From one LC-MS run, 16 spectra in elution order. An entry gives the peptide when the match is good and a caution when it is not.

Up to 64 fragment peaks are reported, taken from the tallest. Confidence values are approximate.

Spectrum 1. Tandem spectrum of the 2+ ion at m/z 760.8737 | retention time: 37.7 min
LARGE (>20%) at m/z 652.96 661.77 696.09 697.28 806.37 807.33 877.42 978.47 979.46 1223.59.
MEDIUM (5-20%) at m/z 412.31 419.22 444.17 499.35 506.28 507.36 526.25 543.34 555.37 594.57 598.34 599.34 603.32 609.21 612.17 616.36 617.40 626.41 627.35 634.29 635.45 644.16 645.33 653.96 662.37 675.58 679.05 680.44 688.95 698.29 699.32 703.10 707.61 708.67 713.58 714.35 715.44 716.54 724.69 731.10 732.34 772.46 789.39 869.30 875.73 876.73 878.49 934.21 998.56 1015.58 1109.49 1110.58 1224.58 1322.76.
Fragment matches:
806.37  y8
978.47  y10
877.42  y9
652.96  y13-18^2
807.33  y8 M+1
1223.59  y12
661.77  y13^2
979.46  y10 M+1
878.49  y9 M+1
634.29  y6
506.28  y5
715.44  b7
1109.49  y11
603.32  y12-18^2
627.35  b6-17
1224.58  y12 M+1
1015.58  b10
543.34  b5
616.36  a6 or y6-18
732.34  y7-17
635.45  y6 M+1
1110.58  y11 M+1
1322.76  y13
555.37  y11^2
716.54  b7 M+1
626.41  b6-18
412.31  b4
998.56  b10-17
772.46  b8
789.39  y8-17
419.22  y4
526.25  b5-17
Suggested sequence: VVVNMTAGN[Deamidated]QSSNAK
How sure: 90%
Next best: VVVNMTAGNQ[Deamidated]SSNAK [5%]
Too few site-determining ions to place the modification firmly.
Elemental formula: C61H105N19O24S
Error: +1.8 ppm
Intensity explained: 69%
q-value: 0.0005
Residues whose order the peaks leave open: S12-K15

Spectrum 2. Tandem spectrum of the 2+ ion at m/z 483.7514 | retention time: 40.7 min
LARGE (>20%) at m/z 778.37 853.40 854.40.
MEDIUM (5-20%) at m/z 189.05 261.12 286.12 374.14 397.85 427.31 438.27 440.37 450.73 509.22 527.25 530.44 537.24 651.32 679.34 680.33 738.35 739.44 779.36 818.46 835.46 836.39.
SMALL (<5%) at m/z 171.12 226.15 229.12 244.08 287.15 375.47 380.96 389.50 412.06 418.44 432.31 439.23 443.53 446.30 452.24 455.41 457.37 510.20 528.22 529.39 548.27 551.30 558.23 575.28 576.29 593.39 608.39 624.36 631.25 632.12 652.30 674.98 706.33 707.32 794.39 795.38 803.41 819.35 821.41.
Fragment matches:
853.40  y7
854.40  y7 M+1
738.35  y6
651.32  y5
537.24  y4
374.14  y3
261.12  y2
835.46  y7-18
739.44  y6 M+1
412.06  b4-18
244.08  y2-17
229.12  b2
706.33  b6
575.28  b5-18
652.30  y5 M+1
803.41  b7-17
Suggested sequence: IN[Deamidated]SNYLNK
How sure: 99%
Elemental formula: C42H67N11O15
Error: +6.7 ppm
Intensity explained: 45%
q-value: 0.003
Residues whose order the peaks leave open: N7-K8

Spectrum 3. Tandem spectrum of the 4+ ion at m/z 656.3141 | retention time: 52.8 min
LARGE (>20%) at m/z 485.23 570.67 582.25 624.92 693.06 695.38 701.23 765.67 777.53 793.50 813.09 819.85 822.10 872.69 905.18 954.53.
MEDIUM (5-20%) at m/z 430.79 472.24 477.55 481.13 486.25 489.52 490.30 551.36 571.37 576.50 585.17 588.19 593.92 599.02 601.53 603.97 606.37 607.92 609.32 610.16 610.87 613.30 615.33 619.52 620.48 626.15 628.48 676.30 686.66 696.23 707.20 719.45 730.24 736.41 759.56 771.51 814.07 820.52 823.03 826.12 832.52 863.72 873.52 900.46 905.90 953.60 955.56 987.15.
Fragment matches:
822.10  y16^2
485.23  y5
872.69  y17^2
693.06  y13^2
793.50  y15^2
619.52  b12^2
736.41  y14^2
486.25  y5 M+1
676.30  b6
Suggested sequence: KYPASETTTGNSGIIHC[Carbamidomethyl]GFDPSPGK with an M+1 precursor
How sure: 95%
Elemental formula: C113H173N31O39S
Intensity explained: 26%
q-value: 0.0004
Residues whose order the peaks leave open: K1-E6, G13-D20, P21-K25

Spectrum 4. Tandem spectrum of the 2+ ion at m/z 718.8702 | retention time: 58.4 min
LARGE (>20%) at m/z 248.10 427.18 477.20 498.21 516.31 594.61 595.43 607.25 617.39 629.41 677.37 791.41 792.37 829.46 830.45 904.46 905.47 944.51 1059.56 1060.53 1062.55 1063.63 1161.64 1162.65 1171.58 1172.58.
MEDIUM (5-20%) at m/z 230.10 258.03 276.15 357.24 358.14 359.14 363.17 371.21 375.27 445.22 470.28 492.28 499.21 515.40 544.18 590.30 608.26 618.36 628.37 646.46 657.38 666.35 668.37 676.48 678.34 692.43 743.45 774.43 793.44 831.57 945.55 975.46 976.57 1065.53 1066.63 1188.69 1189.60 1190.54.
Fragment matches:
791.41  y7
830.45  b8-17
829.46  b8-18
1171.58  b11-18
1062.55  y10
792.37  y7 M+1
904.46  y8
1172.58  b11-18 M+1
248.10  a2 or y2
905.47  y8 M+1
1063.63  y10 M+1
677.37  y6
1161.64  y11
477.20  y4
516.31  b5-17
629.41  b6-17
1162.65  y11 M+1
831.57  b8-17 M+1
375.27  b3
975.46  y9
1189.60  b11
358.14  b3-17
590.30  y5
628.37  b6-18
363.17  y3
743.45  b7-17
678.34  y6 M+1
357.24  b3-18
445.22  b4-17
1190.54  b11 M+1
258.03  b2-18
276.15  b2
Suggested sequence: QFVSAINSINN[Deamidated]TK
How sure: 99%
Elemental formula: C62H101N17O22
Error: -3.4 ppm
Intensity explained: 64%
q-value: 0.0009
Residues whose order the peaks leave open: Q1-F2, T12-K13

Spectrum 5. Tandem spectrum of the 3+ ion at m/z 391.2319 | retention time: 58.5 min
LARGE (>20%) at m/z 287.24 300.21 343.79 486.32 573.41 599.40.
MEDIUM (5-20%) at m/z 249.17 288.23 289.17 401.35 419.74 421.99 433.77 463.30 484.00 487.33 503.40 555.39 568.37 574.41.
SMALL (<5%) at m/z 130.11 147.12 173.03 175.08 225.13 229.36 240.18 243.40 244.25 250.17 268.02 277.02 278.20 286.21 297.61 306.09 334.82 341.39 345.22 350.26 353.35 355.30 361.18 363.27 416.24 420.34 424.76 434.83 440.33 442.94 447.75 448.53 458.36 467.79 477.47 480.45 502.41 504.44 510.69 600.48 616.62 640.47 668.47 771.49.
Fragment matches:
486.32  b4
573.41  y5
287.24  y5^2
599.40  b5
300.21  b5^2
343.79  y6^2
288.23  y2
574.41  y5 M+1
487.33  b4 M+1
401.35  y3
345.22  a3
458.36  y4
600.48  b5 M+1
175.08  y1
442.94  b8^2
440.33  y4-18
771.49  b7
Suggested sequence: RSELIN[Deamidated]GLIR
How sure: 99%
Elemental formula: C50H90N16O16
Error: +1.5 ppm
Intensity explained: 67%
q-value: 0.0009
Residues whose order the peaks leave open: R1-L4

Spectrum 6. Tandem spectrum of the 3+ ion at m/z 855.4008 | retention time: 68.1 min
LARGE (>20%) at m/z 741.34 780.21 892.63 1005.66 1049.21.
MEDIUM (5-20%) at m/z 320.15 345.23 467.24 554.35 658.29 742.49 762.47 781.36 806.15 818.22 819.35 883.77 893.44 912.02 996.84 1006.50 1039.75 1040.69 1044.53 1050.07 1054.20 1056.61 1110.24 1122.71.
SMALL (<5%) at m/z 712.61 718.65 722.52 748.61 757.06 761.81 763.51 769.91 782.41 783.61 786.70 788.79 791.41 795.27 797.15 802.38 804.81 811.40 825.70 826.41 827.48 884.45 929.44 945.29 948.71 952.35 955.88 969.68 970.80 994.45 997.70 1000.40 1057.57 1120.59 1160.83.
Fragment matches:
1049.21  y20^2
892.63  y17^2
1005.66  y19^2
780.21  y15^2
741.34  y7
1040.69  y20-18^2
554.35  b5
467.24  b4
345.23  y3
1056.61  y10
320.15  b3
742.49  y7 M+1
969.68  y9
1057.57  y10 M+1
722.52  y14^2
970.80  y9 M+1
Suggested sequence: GVYFSPEPQ[Deamidated]DQGN[Deamidated]SSNNPSVITPK
How sure: 25%
Next best: GVYFSPEPQ[Deamidated]DQGNSSN[Deamidated]NPSVITPK [20%]; GVYFSPEPQ[Deamidated]DQGNSSNN[Deamidated]PSVITPK [15%]; GVYFSPEPQDQGN[Deamidated]SSNNPSVITPK with an M+1 precursor [10%]

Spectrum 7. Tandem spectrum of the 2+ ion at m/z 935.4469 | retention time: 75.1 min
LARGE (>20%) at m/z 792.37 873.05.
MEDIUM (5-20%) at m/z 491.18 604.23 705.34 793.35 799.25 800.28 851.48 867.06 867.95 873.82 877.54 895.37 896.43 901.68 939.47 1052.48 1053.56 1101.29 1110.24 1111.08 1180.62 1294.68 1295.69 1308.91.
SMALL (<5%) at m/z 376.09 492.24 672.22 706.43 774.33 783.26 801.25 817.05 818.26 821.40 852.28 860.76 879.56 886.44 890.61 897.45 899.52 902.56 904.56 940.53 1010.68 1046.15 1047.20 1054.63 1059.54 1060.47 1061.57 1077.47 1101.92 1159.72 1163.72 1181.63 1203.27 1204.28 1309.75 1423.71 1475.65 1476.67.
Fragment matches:
792.37  y7
1052.48  y9
800.28  b7-17
705.34  y6
1294.68  y11
793.35  y7 M+1
1053.56  y9 M+1
491.18  y4
799.25  b7-18
604.23  y5
939.47  y8
1295.69  y11 M+1
1180.62  y10
1060.47  b9-17
1423.71  y12
706.43  y6 M+1
1476.67  b13-17
801.25  b7-17 M+1
1059.54  b9-18
940.53  y8 M+1
1181.63  y10 M+1
1475.65  b13-18
672.22  b6-17
376.09  y3
1061.57  b9-17 M+1
774.33  y7-18
1077.47  b9
492.24  y4 M+1
Suggested sequence: QSTEENQIFSTLDQTK with an M+1 precursor
How sure: 99%
Elemental formula: C78H125N21O32
Intensity explained: 41%
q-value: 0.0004
Residues whose order the peaks leave open: Q1-E4, Q14-K16

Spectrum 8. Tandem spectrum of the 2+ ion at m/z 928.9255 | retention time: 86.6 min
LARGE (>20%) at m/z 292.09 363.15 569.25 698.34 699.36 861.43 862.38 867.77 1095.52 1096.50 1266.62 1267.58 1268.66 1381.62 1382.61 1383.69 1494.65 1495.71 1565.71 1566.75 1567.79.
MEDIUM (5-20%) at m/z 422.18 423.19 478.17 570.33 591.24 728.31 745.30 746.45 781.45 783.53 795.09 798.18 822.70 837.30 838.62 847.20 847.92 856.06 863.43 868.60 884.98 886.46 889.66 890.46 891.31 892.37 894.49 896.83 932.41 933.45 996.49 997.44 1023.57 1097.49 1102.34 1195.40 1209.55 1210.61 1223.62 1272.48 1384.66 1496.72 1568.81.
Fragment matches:
1566.75  y14 M+1
1267.58  y11 M+1
1266.62  y11
1565.71  y14
861.43  y7
1381.62  y12
1095.52  y9
862.38  y7 M+1
698.34  y6
1096.50  y9 M+1
1494.65  y13
569.25  y5
363.15  b3
292.09  b2
699.36  y6 M+1
745.30  b7-17
932.41  y8
1209.55  y10
591.24  b5
422.18  y4
570.33  y5 M+1
1210.61  y10 M+1
783.53  y14^2
933.45  y8 M+1
746.45  b7-17 M+1
996.49  b9
838.62  y15-18^2
Suggested sequence: YQALDGNYAYEFGAFK
How sure: 99%
Elemental formula: C88H117N19O26
Error: -2.8 ppm
Intensity explained: 58%
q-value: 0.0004
Residues whose order the peaks leave open: Y1-Q2, G13-K16

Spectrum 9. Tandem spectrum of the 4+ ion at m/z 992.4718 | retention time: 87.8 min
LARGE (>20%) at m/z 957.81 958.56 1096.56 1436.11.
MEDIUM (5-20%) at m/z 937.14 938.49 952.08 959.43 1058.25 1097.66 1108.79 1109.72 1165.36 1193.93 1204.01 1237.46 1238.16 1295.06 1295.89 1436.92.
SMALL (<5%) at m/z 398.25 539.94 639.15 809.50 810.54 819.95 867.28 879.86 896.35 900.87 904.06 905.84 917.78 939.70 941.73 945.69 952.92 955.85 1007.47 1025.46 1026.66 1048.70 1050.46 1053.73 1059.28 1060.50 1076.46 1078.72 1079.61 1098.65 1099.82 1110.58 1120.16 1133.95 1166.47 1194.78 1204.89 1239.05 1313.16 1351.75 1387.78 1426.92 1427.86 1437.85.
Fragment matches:
957.81  y25^3
1096.56  b10
1436.11  y25^2
952.08  y25-18^3
1097.66  b10 M+1
1108.79  y18^2
1237.46  y21^2
1193.93  y20^2
1295.06  y22^2
1058.25  y17^2
938.49  b8
809.50  b7
1387.78  y24^2
810.54  b7 M+1
1007.47  b9-18
1076.46  y9
1025.46  b9
Suggested sequence: KYEFAGLESAPGQDSGLTELN[Deamidated]YEYLNNKLEEDSNK
How sure: 45%
Next best: KYEFAGLESAPGQDSGLTELNYEYLNNKLEEDSNK with an M+1 precursor [20%]; KYEFAGLESAPGQDSGLTELNYEYLN[Deamidated]NKLEEDSNK [10%]; KYEFAGLESAPGQDSGLTELNYEYLNNKLEEDSN[Deamidated]K [5%]
A deamidated peptide is hard to tell from a heavier isotope of the unmodified one.

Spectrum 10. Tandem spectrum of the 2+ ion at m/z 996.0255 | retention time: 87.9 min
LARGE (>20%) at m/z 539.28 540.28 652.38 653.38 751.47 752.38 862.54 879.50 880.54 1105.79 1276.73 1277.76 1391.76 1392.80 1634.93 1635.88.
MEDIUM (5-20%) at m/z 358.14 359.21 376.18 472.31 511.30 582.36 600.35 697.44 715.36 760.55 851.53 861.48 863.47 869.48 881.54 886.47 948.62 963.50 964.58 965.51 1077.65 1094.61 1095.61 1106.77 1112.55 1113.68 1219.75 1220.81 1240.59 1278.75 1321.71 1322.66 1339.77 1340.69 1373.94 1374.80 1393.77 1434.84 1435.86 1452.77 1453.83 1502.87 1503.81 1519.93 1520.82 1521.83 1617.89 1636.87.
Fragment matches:
879.50  y7
1391.76  y12
539.28  y4
652.38  y5
751.47  y6
1392.80  y12 M+1
1276.73  y11
880.54  y7 M+1
1277.76  y11 M+1
1634.93  y14
1105.79  y9
1635.88  y14 M+1
752.38  y6 M+1
653.38  y5 M+1
540.28  y4 M+1
1219.75  y10
1106.77  y9 M+1
1520.82  y13 M+1
1519.93  y13
1112.55  b11
715.36  b7
1502.87  y13-17
1220.81  y10 M+1
760.55  y13^2
1339.77  b13
1094.61  b11-18
1452.77  b14
861.48  y7-18
359.21  y3-17
1322.66  b13-17
1434.84  b14-18
1340.69  b13 M+1
1435.86  b14-18 M+1
1321.71  b13-18
376.18  y3
472.31  b5
600.35  b6
582.36  b6-18
1113.68  b11 M+1
869.48  b9-17
358.14  y3-18
1240.59  b12
886.47  b9
1373.94  y12-18
1617.89  y14-17
697.44  b7-18
Suggested sequence: IGSVDQN[Deamidated]GNLIQVIYQTK
How sure: 98%
Elemental formula: C87H143N23O30
Error: -0.3 ppm
Intensity explained: 83%
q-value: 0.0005
Residues whose order the peaks leave open: I1-V4, Q16-K18

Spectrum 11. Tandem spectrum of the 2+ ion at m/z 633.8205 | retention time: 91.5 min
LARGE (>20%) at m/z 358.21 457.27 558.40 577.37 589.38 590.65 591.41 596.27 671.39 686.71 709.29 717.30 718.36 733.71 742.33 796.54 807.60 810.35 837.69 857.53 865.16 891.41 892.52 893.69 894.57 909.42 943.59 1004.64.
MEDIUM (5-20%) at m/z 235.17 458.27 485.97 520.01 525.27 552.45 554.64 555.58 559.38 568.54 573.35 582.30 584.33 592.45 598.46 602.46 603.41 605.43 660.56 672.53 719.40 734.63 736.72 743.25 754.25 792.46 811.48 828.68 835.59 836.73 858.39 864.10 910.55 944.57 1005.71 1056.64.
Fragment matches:
358.21  y3
891.41  b8-18
558.40  y5
457.27  y4
671.39  y6
709.29  b6
810.35  b7
1004.64  y9
596.27  b5
742.33  y7
857.53  y8
909.42  b8
892.52  b8-18 M+1
235.17  a2
1005.71  y9 M+1
743.25  y7 M+1
672.53  y6 M+1
458.27  y4 M+1
559.38  y5 M+1
525.27  b4
811.48  b7 M+1
910.55  b8 M+1
858.39  y8 M+1
Suggested sequence: N[Deamidated]FFDAITVPNK
How sure: 95%
Elemental formula: C59H87N13O18
Error: -2.2 ppm
Intensity explained: 45%
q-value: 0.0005
Residues whose order the peaks leave open: N1-F2, P9-K11

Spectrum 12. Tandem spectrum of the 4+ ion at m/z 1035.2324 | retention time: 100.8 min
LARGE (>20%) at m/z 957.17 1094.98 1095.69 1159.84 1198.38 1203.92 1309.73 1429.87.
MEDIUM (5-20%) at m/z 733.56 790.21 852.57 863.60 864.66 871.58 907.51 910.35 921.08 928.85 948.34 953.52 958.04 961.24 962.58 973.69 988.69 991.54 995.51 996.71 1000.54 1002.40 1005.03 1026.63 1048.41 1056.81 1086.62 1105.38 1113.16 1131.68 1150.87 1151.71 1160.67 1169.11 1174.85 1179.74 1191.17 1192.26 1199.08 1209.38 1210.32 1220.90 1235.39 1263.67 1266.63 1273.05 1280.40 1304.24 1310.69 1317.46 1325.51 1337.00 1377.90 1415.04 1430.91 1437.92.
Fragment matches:
957.17  y17^2
1159.84  y20^2
1203.92  y32^3
1309.73  y12
1094.98  y19^2
1209.38  y21^2
1437.92  y25^2
1310.69  y12 M+1
907.51  b9
1113.16  b20^2
1266.63  y22^2
1026.63  y9
1263.67  b12
910.35  b17^2
Suggested sequence: ENEGVSSGFDQINNNDVEYIGNYIRPADGEGNSFIFR with an M+1 precursor
How sure: 80%

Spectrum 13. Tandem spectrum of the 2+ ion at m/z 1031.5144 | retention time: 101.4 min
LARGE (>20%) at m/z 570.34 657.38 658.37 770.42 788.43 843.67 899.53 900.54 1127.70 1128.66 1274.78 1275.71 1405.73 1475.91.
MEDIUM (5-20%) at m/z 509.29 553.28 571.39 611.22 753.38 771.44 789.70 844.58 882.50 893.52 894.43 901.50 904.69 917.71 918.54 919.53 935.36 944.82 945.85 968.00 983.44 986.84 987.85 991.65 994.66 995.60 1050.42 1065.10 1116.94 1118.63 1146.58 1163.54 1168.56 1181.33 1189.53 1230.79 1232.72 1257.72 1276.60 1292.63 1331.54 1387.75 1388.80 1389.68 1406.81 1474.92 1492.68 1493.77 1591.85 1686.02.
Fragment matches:
657.38  y6
1274.78  y11
770.42  y7 or b7-18
899.53  y8
1127.70  y10
570.34  y5
1275.71  y11 M+1
843.67  y15^2
1128.66  y10 M+1
788.43  b7
1405.73  b12
1292.63  b11
1387.75  y12
1492.68  b13
995.60  y9-17
571.39  y5 M+1
1493.77  b13 M+1
1474.92  y13
1388.80  y12 M+1
753.38  y7-17
935.36  b8
553.28  y5-17
1406.81  b12 M+1
994.66  y9-18
1163.54  b10
1146.58  b10-17
882.50  y8-17
1257.72  y11-17
1686.02  y15
1050.42  b9
Suggested sequence: FDNPNSLFDLEISPLANR
How sure: 99%
Elemental formula: C92H140N24O30
Error: -1.2 ppm
Intensity explained: 67%
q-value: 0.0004
Residues whose order the peaks leave open: F1-N3, P4-N5, P14-R18

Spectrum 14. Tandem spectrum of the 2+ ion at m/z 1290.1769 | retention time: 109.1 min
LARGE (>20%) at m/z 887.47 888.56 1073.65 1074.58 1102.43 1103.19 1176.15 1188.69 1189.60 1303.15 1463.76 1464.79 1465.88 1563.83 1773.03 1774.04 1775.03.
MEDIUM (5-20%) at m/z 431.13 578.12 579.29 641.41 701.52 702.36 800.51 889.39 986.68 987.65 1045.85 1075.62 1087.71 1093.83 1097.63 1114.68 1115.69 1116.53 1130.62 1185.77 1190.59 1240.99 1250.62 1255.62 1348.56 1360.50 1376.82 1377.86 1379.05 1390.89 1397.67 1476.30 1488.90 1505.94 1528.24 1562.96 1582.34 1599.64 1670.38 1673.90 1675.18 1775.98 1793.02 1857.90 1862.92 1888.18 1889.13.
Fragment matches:
1464.79  y14
1774.04  y17
1176.15  y22^2
1102.43  y21^2
887.47  y17^2
1465.88  y14 M+1
1775.03  y17 M+1
1563.83  y15
1097.63  b10-17
1889.13  y18
702.36  y6
1673.90  b16-17
1093.83  y21-18^2
1114.68  b10
1115.69  b10 M+1
Suggested sequence: NIFPAFDPLVSTSN[Deamidated]SVSVDIIGER with an M+1 precursor
How sure: 90%
Elemental formula: C115H180N28O39
Intensity explained: 43%
Residues whose order the peaks leave open: N1-I2, P4-F6, P8-L9, S11-V18, D19-R24

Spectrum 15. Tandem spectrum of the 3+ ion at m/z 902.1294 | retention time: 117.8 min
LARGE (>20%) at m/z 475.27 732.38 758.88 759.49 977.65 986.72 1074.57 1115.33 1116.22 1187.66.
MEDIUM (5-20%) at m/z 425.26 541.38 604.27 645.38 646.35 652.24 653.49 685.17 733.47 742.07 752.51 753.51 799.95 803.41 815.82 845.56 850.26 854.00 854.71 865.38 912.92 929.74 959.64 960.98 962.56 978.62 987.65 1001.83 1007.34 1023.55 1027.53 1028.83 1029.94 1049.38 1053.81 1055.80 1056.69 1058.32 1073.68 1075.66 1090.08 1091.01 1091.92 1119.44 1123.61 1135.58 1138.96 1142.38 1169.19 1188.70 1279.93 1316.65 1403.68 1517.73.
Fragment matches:
986.72  b17^2
1115.33  b20^2
732.38  y7
758.88  b13^2
1074.57  y10
475.27  y4
977.65  b17-18^2
1187.66  y11
1027.53  b9
1075.66  y10 M+1
752.51  b7
733.47  y7 M+1
959.64  y9
845.56  y8
653.49  b6
753.51  b7 M+1
1403.68  b12
1029.94  b18^2
425.26  b4
1188.70  y11 M+1
645.38  y6
929.74  b16^2
1142.38  b10
Suggested sequence: NPNVDIVFQDFNLIDNISAVDNVK with an M+1 precursor
How sure: 98%
Elemental formula: C120H187N31O40
Intensity explained: 52%
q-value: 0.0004
Residues whose order the peaks leave open: N1-V4, D5-I6, F8-Q9, F11-N12, A19-V20, D21-K24

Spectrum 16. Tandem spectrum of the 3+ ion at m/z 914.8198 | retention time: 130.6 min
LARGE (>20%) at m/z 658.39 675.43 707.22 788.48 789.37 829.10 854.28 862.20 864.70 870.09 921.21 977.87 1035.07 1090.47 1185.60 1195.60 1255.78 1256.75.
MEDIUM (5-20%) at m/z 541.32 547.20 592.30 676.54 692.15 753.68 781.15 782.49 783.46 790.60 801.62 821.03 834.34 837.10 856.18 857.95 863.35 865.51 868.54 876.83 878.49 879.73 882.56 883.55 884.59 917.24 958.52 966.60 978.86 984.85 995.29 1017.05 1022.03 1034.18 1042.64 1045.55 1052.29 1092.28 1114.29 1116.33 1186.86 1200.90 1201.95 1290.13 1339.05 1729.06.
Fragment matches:
864.70  b16^2
977.87  b18^2
675.43  y6
788.48  y7
921.21  b17^2
789.37  y7 M+1
707.22  b13^2
1185.60  b11
1255.78  b23^2
658.39  y6-17
1034.18  b19^2
883.55  y8-18
1200.90  y11
547.20  y5
1201.95  y11 M+1
676.54  y6 M+1
1052.29  y19^2
Suggested sequence: IGELLLANDFVNLEDALLIQDEAGR with an M+1 precursor
How sure: 75%
Next best: IGELLLANDFVN[Deamidated]LEDALLIQDEAGR [10%]
A deamidated peptide is hard to tell from a heavier isotope of the unmodified one.

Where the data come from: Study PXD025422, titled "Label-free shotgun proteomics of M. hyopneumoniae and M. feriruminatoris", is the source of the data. Organisms in this study: Mesomycoplasma hyopneumoniae 232 and Mycoplasma feriruminatoris. The digestion used trypsin. Acquired on LTQ Orbitrap Velos with CID. Expect fragment mass errors of up to 0.5 m/z.